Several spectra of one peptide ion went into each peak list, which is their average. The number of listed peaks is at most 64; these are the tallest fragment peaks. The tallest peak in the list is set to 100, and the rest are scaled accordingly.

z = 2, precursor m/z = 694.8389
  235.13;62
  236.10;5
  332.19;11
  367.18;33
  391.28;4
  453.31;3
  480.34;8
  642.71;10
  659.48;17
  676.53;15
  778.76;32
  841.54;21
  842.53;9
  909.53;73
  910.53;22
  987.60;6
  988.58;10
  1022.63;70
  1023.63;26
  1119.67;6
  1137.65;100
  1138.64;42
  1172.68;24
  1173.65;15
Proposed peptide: NHDLSYNLAWR (good, 90%)
Molecular formula: C62H89N19O18; Matched intensity: 73%
Assigned peaks: 235.13 is b(2)-17 | 367.18 is b(3) | 480.34 is b(4) | 659.48 is y(5) | 909.53 is y(7) | 910.53 is y(7) isotope | 1022.63 is y(8) | 1023.63 is y(8) isotope | 1119.67 is y(9)-18 | 1137.65 is y(9) | 1138.64 is y(9) isotope

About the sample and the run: Species sampled: Zea mays. Fragmentation | HCD. Fragment m/z values are accurate only to about 0.5.